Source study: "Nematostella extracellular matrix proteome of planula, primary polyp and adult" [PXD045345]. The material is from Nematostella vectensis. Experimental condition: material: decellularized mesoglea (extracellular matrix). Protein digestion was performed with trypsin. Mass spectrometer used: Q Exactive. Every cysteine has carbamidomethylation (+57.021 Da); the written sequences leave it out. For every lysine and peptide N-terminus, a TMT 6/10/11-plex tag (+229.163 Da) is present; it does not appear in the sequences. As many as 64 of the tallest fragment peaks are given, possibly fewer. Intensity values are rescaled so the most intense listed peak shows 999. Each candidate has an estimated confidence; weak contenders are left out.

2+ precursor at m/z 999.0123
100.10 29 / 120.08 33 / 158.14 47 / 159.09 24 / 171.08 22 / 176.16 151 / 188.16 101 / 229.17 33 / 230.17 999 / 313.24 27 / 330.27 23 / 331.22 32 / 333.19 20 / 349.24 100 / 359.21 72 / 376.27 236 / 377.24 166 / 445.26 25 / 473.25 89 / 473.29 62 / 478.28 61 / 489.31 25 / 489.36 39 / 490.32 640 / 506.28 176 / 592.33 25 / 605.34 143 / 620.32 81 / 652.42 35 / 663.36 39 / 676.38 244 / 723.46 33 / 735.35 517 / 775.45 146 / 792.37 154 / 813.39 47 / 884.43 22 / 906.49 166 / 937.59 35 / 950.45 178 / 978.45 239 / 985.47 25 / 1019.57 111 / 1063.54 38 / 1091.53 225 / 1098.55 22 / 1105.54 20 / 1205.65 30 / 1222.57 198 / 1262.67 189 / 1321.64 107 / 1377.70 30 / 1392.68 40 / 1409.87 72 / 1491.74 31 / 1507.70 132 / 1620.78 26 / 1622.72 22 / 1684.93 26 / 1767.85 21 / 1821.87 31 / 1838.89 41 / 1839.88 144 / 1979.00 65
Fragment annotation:
y1 +K: 376.27
y2 +N: 490.32
y3 +D: 605.34
y4 +A: 676.38
y5 +V: 775.45
y6 +M: 906.49
y7 +L: 1019.57
y8 +W: 1205.65
y9 +G: 1262.67
y10 +D: 1377.70
y11 +N: 1491.74
y12 +E: 1620.78
b1 +F: 377.24
b2 +E: 506.28
b3 +N: 620.32
b4 +D: 735.35
b5 +G: 792.37
b6 +W: 978.45
b7 +L: 1091.53
b8 +M: 1222.57
b9 +V: 1321.64
b10 +A: 1392.68
b11 +D: 1507.70
y2-NH3: 473.29
a1: 349.24
a2: 478.28
a3: 592.33
a6: 950.45
a7: 1063.54
F immonium: 120.08
W immonium: 159.09
whole tag: 230.17
Ranked matches: {"FENDGWLMVADNK": "almost certain, 99%"}
Modified residues: only the fixed ones
Monoisotopic mass: 1996.0130 Da
Precursor mass error: -1.5 ppm
Cleavages seen: 12 of 12
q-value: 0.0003
Protein's organism: Nematostella vectensis